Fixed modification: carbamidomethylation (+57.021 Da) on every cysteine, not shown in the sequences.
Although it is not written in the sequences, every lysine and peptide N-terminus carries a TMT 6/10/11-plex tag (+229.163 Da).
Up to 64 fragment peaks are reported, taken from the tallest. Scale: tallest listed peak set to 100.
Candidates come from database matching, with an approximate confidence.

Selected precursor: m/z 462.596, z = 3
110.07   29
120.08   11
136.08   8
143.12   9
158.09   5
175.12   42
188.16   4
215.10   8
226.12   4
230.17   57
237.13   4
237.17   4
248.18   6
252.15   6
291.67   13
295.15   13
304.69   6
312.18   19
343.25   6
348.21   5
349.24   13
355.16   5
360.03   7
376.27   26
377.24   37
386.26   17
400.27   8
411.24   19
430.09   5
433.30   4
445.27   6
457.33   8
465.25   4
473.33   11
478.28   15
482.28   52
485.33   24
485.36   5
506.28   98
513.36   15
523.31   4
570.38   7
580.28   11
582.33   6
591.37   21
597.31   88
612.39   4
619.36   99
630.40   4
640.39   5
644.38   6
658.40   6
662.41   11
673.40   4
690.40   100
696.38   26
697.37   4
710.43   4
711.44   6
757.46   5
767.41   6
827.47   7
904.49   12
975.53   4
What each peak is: y1 = 175.12, y2 = 312.18, y3 = 411.24, y4 = 482.28, y5 = 597.31, y6 = 696.38, y7 = 767.41, b1 = 377.24, b2 = 506.28, b3 = 619.36, b4 = 690.40, b6 = 904.49, b7 = 975.53, y1-NH3 = 158.09, y2-NH3 = 295.15, y4-NH3 = 465.25, y5-NH3 = 580.28, a1 = 349.24, a2 = 478.28, a3 = 591.37, a4 = 662.41, internal VD = 215.10, internal VH = 237.13, immonium H = 110.07, immonium F = 120.08, whole tag = 230.17
What it could be:
1) FELAVDAVHR [99%]
Formula: C60[13C]4H101N16[15N]O17
Cleavages seen: 9 of 9
Protein match: Sm domain-containing protein (ATXN2L, A0ABI7Z3K6)
Taxon: Felis catus
Neutral mass: 1384.766 Da
Residues the ladder does not order: none

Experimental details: Species of origin: Felis catus. Recorded for this sample: material: kidney cortex. Digested with trypsin. Tandem mass spectra were obtained on Orbitrap Fusion Lumos.